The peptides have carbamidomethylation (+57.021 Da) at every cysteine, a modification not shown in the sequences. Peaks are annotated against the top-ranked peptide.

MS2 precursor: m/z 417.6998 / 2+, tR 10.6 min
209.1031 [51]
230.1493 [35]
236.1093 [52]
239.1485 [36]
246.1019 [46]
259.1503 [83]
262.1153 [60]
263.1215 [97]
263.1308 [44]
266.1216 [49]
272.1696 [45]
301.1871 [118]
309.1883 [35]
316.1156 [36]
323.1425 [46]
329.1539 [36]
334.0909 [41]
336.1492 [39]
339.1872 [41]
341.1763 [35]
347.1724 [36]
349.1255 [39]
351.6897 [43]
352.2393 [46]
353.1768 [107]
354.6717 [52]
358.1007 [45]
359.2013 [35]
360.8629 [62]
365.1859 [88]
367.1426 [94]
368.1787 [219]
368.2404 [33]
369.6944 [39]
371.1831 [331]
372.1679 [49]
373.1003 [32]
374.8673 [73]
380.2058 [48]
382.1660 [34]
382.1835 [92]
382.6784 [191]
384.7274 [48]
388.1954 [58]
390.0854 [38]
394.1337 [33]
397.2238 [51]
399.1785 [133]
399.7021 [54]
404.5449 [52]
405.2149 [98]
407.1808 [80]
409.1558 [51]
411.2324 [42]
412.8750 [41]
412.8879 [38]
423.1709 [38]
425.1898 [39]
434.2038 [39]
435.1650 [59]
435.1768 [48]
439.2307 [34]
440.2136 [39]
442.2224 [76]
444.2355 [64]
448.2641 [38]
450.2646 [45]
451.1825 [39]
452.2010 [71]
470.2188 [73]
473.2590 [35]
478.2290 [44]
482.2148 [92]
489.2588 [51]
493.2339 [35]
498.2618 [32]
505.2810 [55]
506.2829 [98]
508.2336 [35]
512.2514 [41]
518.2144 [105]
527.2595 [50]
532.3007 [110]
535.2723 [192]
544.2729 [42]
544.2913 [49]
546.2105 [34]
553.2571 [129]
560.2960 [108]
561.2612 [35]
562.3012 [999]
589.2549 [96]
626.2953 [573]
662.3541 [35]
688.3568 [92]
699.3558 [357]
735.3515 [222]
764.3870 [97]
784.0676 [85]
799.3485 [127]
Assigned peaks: 209.1031: b2 | 266.1216: b3 | 301.1871: y3-CH4SO | 323.1425: b4 | 347.1724: y3-H2O | 365.1859: y3 | 382.1835: y7^2+ | 442.2224: a5 | 452.2010: b5-H2O | 470.2188: b5 | 512.2514: y4 | 562.3012: y6-CH4SO | 626.2953: y6 | 699.3558: y7-CH4SO
Interpretation: AHGGFM(ox)AK
Match confidence: fairly confident, 90%
Elemental formula: C36H55N11O10S | Calculated monoisotopic mass: 833.3854 Da | Explained intensity: 32% | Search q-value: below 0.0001 | Species: Caulobacter vibrioides | Observed mass: 833.385 Da | Order not shown by the fragments: M6-K8

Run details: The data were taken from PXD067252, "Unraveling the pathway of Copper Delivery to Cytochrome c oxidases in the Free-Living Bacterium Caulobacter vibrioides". Species of origin: Caulobacter vibrioides NA1000. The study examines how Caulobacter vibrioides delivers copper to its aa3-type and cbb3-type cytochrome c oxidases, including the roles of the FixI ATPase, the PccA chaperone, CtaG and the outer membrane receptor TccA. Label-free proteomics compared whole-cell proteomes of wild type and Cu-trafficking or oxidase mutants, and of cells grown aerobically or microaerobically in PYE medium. Sample details: strain: NA1000; material: whole cells. Digested with trypsin. Source instrument: timsTOF Pro.